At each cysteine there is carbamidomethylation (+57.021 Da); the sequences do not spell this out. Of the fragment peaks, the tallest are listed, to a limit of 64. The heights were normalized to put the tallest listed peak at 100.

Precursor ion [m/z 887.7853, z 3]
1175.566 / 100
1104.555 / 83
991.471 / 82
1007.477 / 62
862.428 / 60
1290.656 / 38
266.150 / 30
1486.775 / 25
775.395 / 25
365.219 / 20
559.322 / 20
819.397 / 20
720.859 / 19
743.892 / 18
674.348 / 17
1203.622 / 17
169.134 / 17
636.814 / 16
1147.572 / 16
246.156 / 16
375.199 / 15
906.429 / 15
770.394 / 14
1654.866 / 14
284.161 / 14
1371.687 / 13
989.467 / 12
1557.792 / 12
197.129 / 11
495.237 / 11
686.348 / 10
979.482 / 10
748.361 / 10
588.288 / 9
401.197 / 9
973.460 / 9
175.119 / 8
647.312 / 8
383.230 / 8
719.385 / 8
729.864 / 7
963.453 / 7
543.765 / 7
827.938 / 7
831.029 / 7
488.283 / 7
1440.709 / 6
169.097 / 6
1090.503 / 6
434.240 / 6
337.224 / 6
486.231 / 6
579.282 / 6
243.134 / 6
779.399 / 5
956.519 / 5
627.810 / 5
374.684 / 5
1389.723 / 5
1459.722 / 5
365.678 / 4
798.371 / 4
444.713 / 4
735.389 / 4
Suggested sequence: RSSTSQTASTPAPVSVIESTDAIEAR
Conf.: 99%
Calculated monoisotopic mass: 2660.3253 Da | Share of listed intensity explained: 94% | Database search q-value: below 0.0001 | Order not fixed by the main ion series: R1-Q6, P11-A12
Fragment ions:
1175.566 / 100 [b12]
1104.555 / 83 [y10]
991.471 / 82 [y9]
1007.477 / 62 [b10]
862.428 / 60 [y8]
1290.656 / 38 [y12]
266.150 / 30 [internal PAP]
1486.775 / 25 [y14]
775.395 / 25 [y7]
365.219 / 20 [internal PAPV]
559.322 / 20 [y5]
819.397 / 20 [b8]
720.859 / 19 [b15-H2O^2]
743.892 / 18 [y14^2]
674.348 / 17 [y6]
1203.622 / 17 [y11]
169.134 / 17 [internal PV-CO]
636.814 / 16 [b13^2]
1147.572 / 16 [a12]
246.156 / 16 [y2]
375.199 / 15 [y3]
906.429 / 15 [b9]
770.394 / 14 [b16-H2O^2]
1654.866 / 14 [y16]
284.161 / 14 [internal PVS]
1371.687 / 13 [b14]
989.467 / 12 [b10-H2O]
1557.792 / 12 [b16]
197.129 / 11 [internal PV]
495.237 / 11 [b10-H2O^2]
686.348 / 10 [b14^2]
979.482 / 10 [a10]
748.361 / 10 [b7]
588.288 / 9 [b12^2]
401.197 / 9 [b8-H2O^2]
973.460 / 9 [y9-H2O]
175.119 / 8 [y1]
647.312 / 8 [b6]
383.230 / 8 [internal PVSV]
719.385 / 8 [unassigned]
729.864 / 7 [b15^2]
963.453 / 7 [unassigned]
543.765 / 7 [b11-H2O^2]
827.938 / 7 [y16^2]
831.029 / 7 [unassigned]
488.283 / 7 [y4]
1440.709 / 6 [b15-H2O]
169.097 / 6 [internal PA]
1090.503 / 6 [unassigned]
434.240 / 6 [unassigned]
337.224 / 6 [unassigned]
486.231 / 6 [unassigned]
579.282 / 6 [b12-H2O^2]
243.134 / 6 [internal IE]
779.399 / 5 [b16^2]
956.519 / 5 [unassigned]
627.810 / 5 [b13-H2O^2]
374.684 / 5 [b7^2]
1389.723 / 5 [y13]
1459.722 / 5 [unassigned]
365.678 / 4 [b7-H2O^2]
798.371 / 4 [unassigned]
444.713 / 4 [b9-H2O^2]
735.389 / 4 [unassigned]

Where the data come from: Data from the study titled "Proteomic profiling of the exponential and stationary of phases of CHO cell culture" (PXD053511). The sample derives from Cricetulus griseus. Experimental condition: strain: CHO-K1GS (non-antibody producing); material: cell pellet; medium: CD FortiCHO with 4 mM L-glutamine; treatment: cycloheximide before harvest; dose: 100 µg/ml for 5 min; time: 96 h (exponential phase). Digestion of the proteins employed trypsin. Data were collected with HCD fragmentation on Orbitrap Eclipse.